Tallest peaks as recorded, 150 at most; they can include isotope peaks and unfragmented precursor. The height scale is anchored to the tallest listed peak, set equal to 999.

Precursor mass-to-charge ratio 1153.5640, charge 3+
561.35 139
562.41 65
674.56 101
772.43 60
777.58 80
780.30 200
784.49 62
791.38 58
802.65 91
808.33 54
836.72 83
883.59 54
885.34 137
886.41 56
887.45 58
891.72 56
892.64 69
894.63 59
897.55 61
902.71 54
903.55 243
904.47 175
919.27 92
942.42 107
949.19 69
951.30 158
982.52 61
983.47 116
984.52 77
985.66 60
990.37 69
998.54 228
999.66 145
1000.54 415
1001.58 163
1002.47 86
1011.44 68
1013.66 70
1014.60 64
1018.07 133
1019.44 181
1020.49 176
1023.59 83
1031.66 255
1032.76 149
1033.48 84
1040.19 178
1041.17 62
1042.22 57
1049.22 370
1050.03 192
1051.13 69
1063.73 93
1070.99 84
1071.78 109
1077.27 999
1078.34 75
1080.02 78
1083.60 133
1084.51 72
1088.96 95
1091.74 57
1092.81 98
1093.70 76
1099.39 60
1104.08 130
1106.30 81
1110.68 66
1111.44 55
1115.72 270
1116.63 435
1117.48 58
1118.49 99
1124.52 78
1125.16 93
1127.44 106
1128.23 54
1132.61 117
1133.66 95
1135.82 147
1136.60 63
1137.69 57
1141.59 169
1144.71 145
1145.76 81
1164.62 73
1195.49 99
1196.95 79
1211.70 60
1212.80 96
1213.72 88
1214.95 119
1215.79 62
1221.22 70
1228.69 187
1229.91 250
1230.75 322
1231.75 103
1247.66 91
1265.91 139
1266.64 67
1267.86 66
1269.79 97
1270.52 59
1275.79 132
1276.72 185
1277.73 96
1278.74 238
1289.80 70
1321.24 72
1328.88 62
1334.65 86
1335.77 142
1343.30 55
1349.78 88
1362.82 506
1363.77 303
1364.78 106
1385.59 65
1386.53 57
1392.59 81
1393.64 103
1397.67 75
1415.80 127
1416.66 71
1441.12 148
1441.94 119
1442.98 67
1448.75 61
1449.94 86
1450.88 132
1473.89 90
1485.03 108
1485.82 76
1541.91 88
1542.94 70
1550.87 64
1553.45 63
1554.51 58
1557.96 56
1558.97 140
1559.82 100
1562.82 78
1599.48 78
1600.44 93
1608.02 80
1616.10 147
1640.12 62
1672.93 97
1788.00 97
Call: QTRPTITSDPDAMEQDGGPVSMLQTQISDIVK
Confidence: near certain
Modified residues: none | Formula: C144H240N40O54S2 | Calculated monoisotopic mass: 3457.6705 Da | Precursor error: -0.1 ppm | Intensity explained: 37% | Cleavages seen: 16 of 31 | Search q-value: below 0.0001 | Measured neutral mass: 3457.670 Da
Fragment ions: 561.35 y5 | 562.41 y5 M+1 | 674.56 y6 | 784.49 y7-H2O | 802.65 y7 | 903.55 y8 | 904.47 y8 M+1 | 951.30 b18²⁺ | 982.52 b9-H2O | 1000.54 b9 | 1001.58 b9 M+1 | 1013.66 y9-H2O | 1031.66 y9 | 1032.76 y9 M+1 | 1040.19 b20-H2O²⁺ | 1049.22 b20²⁺ | 1077.27 y30³⁺ | 1088.96 y20²⁺ | 1092.81 b21²⁺ | 1144.71 y10 | 1145.76 y10 M+1 | 1212.80 b11 | 1213.72 b11 M+1 | 1214.95 b23²⁺ | 1266.64 b12-NH3 | 1269.79 b24-H2O²⁺ | 1275.79 y11 | 1278.74 b24²⁺ or y24-H2O²⁺ | 1362.82 y12 | 1363.77 y12 M+1 | 1397.67 b13-NH3 | 1449.94 b27²⁺ | 1541.91 y14-NH3 or b29-H2O²⁺ | 1550.87 b29²⁺ | 1558.97 y14 | 1559.82 y14 M+1 | 1672.93 y16 | 1788.00 y17

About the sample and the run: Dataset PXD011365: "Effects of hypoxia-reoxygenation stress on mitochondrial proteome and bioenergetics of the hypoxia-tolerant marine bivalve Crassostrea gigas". The specimen is from Magallana gigas. Sample details: material: gill mitochondria; extract: phosphoprotein-enriched mitochondrial proteins. Proteolysis: trypsin. Fragment m/z values are accurate only to about 0.5.